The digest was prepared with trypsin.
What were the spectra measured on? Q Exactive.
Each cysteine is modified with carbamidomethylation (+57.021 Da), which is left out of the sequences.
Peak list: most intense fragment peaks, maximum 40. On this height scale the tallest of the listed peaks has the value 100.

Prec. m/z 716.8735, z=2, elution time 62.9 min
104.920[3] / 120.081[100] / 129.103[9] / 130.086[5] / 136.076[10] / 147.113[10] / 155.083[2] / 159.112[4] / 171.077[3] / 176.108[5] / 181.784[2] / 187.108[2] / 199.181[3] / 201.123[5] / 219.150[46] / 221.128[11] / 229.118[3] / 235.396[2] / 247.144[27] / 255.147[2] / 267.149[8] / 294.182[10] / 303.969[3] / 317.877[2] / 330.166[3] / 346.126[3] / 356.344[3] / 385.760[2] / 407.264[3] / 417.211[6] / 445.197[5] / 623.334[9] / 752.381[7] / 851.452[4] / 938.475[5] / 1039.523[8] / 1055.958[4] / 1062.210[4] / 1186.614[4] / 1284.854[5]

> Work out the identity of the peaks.
y1 +K: 147.113
y2 +F: 294.182
y3 +I: 407.264
y5 +TD: 623.334
y6 +E: 752.381
y7 +V: 851.452
y8 +S: 938.475
y9 +T: 1039.523
y10 +F: 1186.614
b2 +VF: 247.144
y1-H2O: 129.103
y1-NH3: 130.086
a2: 219.150
int SV-CO: 159.112
int SV: 187.108
int VE-CO: 201.123
int VE: 229.118
int VET: 330.166
int ETD: 346.126
immonium F: 120.081

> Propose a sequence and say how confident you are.
VFFTSVETDIFK (near certain, 99%)